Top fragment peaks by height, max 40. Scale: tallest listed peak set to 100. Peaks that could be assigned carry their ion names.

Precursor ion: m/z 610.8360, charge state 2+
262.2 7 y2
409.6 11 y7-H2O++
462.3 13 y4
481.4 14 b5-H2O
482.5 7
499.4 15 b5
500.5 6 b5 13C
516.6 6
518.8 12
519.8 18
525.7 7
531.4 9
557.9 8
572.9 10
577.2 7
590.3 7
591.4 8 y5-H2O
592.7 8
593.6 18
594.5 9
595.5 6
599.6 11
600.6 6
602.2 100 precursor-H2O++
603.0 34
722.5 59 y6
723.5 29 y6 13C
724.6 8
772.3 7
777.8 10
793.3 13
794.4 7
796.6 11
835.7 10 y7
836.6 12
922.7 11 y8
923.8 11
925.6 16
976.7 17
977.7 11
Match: LGQSIIFAESR [99%]
Modified residues: none | Elemental formula: C54H89N15O17 | Matched intensity: 48% | Bond coverage: 5 of 10 | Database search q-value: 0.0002 | Observed mass: 1219.657 Da

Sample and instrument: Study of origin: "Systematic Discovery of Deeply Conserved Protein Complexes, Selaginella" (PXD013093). The sample was prepared from Selaginella moellendorffii. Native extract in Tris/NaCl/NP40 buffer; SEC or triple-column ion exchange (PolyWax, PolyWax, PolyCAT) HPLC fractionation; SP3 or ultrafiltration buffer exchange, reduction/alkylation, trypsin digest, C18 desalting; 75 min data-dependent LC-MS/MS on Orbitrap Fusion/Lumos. Digested with trypsin. Instrument for these spectra: Orbitrap Fusion Lumos. Low-resolution MS/MS; allow 0.5 m/z on fragment masses.